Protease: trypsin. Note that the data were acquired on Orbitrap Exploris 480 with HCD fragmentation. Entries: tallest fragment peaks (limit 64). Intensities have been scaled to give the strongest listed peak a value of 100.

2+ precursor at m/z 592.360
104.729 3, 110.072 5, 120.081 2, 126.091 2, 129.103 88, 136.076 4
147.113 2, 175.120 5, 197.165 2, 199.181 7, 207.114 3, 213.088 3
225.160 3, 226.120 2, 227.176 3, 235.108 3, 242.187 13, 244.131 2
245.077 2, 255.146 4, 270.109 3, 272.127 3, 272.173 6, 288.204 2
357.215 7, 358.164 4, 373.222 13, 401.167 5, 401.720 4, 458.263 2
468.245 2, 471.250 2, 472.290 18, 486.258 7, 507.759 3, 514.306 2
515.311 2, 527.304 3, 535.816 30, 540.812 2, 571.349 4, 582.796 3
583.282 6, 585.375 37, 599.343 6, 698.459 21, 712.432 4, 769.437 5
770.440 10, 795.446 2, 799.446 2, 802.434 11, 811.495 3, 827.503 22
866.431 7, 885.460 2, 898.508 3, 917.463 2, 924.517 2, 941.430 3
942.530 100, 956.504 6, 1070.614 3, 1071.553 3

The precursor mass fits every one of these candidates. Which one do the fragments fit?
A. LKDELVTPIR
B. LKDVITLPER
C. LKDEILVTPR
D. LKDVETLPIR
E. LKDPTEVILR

C. b and y ion matches: 13 for A, 8 for B, 15 for C, 9 for D and 8 for E.

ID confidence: high, 99%
Peak annotations: 175.12 -> y1, 199.18 -> internal-IL-CO, 225.16 -> b2-NH3, 227.18 -> internal-IL, 242.19 -> b2, 244.13 -> internal-KD, 245.08 -> internal-DE, 255.15 -> y2-NH3, 272.17 -> y2, 357.22 -> b3, 358.16 -> internal-DEI, 373.22 -> y3, 458.26 -> a4, 468.25 -> b4-H2O, 471.25 -> internal-DEIL, 472.29 -> y4, 486.26 -> b4, 527.30 -> y9-NH3 2+, 535.82 -> y9 2+, 571.35 -> a5, 585.38 -> y5, 599.34 -> b5, 698.46 -> y6, 712.43 -> b6, 811.50 -> b7, 827.50 -> y7, 924.52 -> y8-H2O, 942.53 -> y8